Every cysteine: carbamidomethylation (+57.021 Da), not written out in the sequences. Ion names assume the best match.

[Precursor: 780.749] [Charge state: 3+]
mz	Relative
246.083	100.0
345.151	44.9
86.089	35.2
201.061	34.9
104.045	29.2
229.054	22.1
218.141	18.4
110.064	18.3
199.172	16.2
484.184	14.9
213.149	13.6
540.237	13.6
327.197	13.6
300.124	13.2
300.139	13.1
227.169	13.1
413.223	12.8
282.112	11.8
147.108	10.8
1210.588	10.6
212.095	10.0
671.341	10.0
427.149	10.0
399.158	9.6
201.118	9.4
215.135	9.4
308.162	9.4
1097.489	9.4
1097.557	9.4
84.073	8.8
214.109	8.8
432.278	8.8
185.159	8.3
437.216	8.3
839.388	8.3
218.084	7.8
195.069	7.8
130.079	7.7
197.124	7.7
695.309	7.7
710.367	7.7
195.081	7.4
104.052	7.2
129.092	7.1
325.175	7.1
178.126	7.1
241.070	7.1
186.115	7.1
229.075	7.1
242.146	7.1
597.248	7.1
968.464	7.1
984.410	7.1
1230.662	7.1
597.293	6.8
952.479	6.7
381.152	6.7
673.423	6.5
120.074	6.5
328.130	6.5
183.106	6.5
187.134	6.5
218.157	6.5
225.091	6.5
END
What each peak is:
y4	432.278
y6	673.423
y11	1230.662
b20++	1097.557
b3-NH3	328.130
Imm-M	104.052
Peptide candidates:
#1 MNVLIISDSHGLEEELQTIAK [0.60]
Observed mass: 2339.225 Da

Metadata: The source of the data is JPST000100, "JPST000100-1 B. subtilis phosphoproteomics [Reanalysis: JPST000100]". Organism(s): Bacillus subtilis. Conditions of this sample: extract: phosphopeptide enrichment. The peptides come from proteins digested with trypsin. Acquisition instrument: TripleTOF 5600.